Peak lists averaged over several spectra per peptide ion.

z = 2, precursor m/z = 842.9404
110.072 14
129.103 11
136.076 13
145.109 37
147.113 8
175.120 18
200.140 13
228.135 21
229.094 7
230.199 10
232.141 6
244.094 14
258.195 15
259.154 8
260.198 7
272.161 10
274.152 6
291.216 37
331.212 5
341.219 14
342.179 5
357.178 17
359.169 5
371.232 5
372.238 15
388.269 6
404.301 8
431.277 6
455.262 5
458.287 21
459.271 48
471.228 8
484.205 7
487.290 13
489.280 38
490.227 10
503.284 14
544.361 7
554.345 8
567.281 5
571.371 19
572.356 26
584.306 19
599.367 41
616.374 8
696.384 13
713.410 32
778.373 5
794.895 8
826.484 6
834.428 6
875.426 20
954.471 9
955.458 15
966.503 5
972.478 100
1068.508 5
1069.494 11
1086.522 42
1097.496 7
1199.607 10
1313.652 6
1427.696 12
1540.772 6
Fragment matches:
175.120 y1 +R
489.280 y4 +INS
778.373 y7 +SSD
875.426 y8 +P
972.478 y9 +P
1086.522 y10 +N
1199.607 y11 +I
1313.652 y12 +N
1427.696 y13 +N
258.195 b1 +[iTRAQ4plex]-I
372.238 b2 +N
599.367 b4 +NI
713.410 b5 +N
359.169 y3-NH3
954.471 y9-H2O
955.458 y9-NH3
1068.508 y10-H2O
1069.494 y10-NH3
696.384 b5-NH3
230.199 a1
458.287 a3
571.371 a4
834.428 precursor-NH3²⁺
200.140 NI-CO internal
228.135 NI internal
229.094 NN internal
342.179 NNI internal
484.205 PPSSD internal
145.109 intact tag
Proposed peptides:
1. [iTRAQ4plex]-INNINPPSSDINSR [very strong, 99%]
PTMs: an iTRAQ 4-plex tag on the N-terminus
Elemental formula: C67[13C]3H117N22[15N]O25
Monoisotopic mass: 1683.8662 Da
Matched intensity: 58%
Bond coverage: 9 of 13
Order not shown by the fragments: S8-D10, I11-S13

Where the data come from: The sample was sourced from Plasmodium falciparum. Fragmentation = HCD.